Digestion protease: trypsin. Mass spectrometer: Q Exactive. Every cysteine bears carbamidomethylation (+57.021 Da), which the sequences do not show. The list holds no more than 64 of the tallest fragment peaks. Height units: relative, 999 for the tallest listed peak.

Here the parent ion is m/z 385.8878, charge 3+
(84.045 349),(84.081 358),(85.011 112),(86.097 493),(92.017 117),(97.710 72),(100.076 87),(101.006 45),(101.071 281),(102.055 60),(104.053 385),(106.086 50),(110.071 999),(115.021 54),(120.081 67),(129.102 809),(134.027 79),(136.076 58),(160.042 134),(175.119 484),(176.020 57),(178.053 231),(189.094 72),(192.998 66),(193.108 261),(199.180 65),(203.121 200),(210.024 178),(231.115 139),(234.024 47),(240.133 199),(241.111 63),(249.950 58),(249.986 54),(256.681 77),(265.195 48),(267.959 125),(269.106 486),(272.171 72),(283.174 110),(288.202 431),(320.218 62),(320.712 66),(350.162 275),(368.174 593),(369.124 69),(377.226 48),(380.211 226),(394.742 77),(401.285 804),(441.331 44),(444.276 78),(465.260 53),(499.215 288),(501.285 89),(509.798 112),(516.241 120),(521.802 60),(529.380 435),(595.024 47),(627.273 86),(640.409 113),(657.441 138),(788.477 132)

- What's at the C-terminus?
  R = arginine.

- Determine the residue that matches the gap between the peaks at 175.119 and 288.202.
  The observed gap, 113.083, agrees with the residue mass of leucine or isoleucine (L/I), 113.084.

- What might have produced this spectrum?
  HMVMQKLLR
Match confidence: 0.99
Could also be: nothing close

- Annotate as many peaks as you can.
  imm. Q-NH3 (84.045), imm. K-NH3 (84.081), imm. L/I (86.097), imm. Q (101.071), imm. M (104.053), imm. H (110.071), y1 (175.119), int. MV-CO (203.121), int. MV (231.115), a2 (241.111), y4-NH3++ (256.681), y4++ (265.195), b2 (269.106), y2 (288.202), y5-NH3++ (320.712), b3-H2O (350.162), b3 (368.174), precursor-NH3+++ (380.211), y6++ (394.742), y3 (401.285), y7++ (444.276), b4 (499.215), y8-NH3++ (501.285), y8++ (509.798), y4 (529.380), b5 (627.273), y5-NH3 (640.409), y5 (657.441), y6 (788.477)

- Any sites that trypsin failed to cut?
  Cleavage did not occur after K6; the total is 1.

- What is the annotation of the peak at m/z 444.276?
  The ion observed at m/z 444.276 is y7++. It represents the last 7 residues (VMQKLLR), charge 2+.